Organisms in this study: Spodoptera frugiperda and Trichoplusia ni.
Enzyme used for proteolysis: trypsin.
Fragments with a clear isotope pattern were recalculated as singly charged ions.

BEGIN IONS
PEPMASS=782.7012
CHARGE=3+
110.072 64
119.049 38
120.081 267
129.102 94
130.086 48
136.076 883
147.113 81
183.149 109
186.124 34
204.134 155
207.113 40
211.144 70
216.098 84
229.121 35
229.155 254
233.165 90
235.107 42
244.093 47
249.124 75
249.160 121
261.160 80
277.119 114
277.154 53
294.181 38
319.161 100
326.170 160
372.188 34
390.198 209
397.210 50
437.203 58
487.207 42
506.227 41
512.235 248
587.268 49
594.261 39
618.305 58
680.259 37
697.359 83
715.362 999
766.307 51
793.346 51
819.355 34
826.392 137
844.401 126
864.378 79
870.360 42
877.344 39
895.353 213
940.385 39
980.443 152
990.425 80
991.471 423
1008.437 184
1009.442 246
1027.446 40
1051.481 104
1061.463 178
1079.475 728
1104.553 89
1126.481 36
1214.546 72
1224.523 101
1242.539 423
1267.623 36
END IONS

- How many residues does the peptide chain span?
  A total of 22 residues.

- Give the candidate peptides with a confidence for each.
  SQGPSHGDELAYIFEPLDADGK
Est. probability: 0.99

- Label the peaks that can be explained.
  715.362: y7, 136.076: imm. Y, 1079.475: b11, 1242.539: b12, 991.471: y9, 120.081: imm. F, 512.235: internal PLDAD, 895.353: b9, 390.198: y4, 1008.437: b10, 1061.463: b11-H2O, 326.170: internal PLD, 204.134: y2, 980.443: y18-NH3^2, 826.392: y8-H2O, 844.401: y8, 249.160: internal YI-CO, 277.119: internal FE, 183.149: internal PL-CO, 1051.481: a11, 1224.523: b12-H2O, 319.161: y3, 129.102: y1-H2O, 233.165: internal IF-CO, 1104.553: y10, 216.098: b2, 147.113: y1, 990.425: b10-H2O, 261.160: internal IF, 249.124: internal FE-CO, 1214.546: a12, 211.144: internal PL, 110.072: imm. H, 618.305: y6, 277.154: internal YI, 766.307: b8, 397.210: internal PLDA, 130.086: y1-NH3, 244.093: internal ADG, 235.107: internal AY, 207.113: internal AY-CO, 594.261: b6, 877.344: b9-H2O, 1267.623: y11, 372.188: y4-H2O, 186.124: y2-H2O

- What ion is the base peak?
  The ion y7 gives the peak at m/z 715.362; it corresponds to the last 7 residues (PLDADGK), charge 1+.